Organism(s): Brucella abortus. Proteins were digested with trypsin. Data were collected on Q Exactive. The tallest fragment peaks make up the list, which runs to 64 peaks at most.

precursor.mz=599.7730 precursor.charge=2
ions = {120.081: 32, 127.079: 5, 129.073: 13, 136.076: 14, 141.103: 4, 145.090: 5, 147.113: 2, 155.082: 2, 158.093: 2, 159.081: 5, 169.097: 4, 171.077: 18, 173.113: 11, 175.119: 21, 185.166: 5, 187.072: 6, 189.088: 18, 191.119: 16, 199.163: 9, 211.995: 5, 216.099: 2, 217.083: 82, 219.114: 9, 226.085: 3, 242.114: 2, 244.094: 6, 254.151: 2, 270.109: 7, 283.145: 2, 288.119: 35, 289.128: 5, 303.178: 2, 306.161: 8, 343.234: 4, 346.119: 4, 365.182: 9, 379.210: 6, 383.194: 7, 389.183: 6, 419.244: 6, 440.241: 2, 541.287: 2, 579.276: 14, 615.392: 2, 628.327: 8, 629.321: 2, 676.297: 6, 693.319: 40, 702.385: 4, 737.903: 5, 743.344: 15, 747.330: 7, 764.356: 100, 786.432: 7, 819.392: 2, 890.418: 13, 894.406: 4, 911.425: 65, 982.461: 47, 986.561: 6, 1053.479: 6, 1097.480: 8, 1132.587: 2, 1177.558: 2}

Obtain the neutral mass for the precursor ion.
Computed: 1197.531 Da. Method: (m/z − 1.00728) × 2.

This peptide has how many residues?
10 amino acid residues.

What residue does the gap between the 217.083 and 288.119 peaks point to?
The spacing of 71.036 matches alanine (A), whose residue mass is 71.037.

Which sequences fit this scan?
TDAFANC(cam)LMR (secure)

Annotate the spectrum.
120.08 = immonium F; 158.09 = y1-NH3+; 175.12 = y1+; 187.07 = int(DA); 189.09 = a2+; 191.12 = int(AF-CO); 217.08 = b2+; 219.11 = int(AF); 270.11 = b3-H2O+; 288.12 = b3+; 306.16 = y2+; 346.12 = int(ANC(cam)); 419.24 = y3+; 579.28 = y4+; 676.30 = y5-NH3+; 693.32 = y5+; 747.33 = y6-NH3+; 764.36 = y6+; 894.41 = y7-NH3+; 911.43 = y7+; 982.46 = y8+; 1097.48 = y9+